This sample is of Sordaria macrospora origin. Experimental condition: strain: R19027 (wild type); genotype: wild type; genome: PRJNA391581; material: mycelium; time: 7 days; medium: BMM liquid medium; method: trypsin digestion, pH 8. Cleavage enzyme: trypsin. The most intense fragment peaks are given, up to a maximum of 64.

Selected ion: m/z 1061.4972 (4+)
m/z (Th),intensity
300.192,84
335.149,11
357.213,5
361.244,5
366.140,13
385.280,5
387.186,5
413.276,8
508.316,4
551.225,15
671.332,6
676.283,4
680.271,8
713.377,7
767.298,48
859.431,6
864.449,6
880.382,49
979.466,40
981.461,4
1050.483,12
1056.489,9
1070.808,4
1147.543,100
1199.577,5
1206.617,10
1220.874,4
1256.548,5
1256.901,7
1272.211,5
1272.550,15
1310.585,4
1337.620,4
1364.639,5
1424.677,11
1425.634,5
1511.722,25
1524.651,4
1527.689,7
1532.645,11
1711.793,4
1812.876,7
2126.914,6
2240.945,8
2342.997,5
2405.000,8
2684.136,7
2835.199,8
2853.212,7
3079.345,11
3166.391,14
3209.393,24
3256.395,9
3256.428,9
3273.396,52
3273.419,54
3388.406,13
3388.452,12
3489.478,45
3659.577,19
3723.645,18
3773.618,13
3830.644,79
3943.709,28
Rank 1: SVLIGNGLTDPLTQYEHYRPM(ox)AC(cam)GEGGYPAVLSESEC(cam)R (probable)
Modifications: oxidation on M21, carbamidomethylation on C23 and carbamidomethylation on C37
Elemental formula: C181H280N50O62S3
Calculated monoisotopic mass: 4241.9456 Da
Intensity explained: 64%
Bonds covered: 17 of 37
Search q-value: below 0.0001
Precursor neutral mass: 4241.960 Da
Peak annotations: 1147.543 [y10]; 300.192 [b3]; 3830.644 [y34]; 3273.419 [y28]; 880.382 [y7]; 767.298 [y6]; 3489.478 [y30]; 979.466 [y8]; 3943.709 [y35]; 3659.577 [y32]; 551.225 [y4]; 3773.618 [y33]; 1050.483 [y9]; 3388.452 [y29]; 3079.345 [b28-NH3]; 335.149 [y2]; 3256.428 [y28-NH3]; 680.271 [y5]; 2405.000 [y21]; 413.276 [b4]; 385.280 [a4]; 387.186 [internal GLTD]; 1310.585 [y11]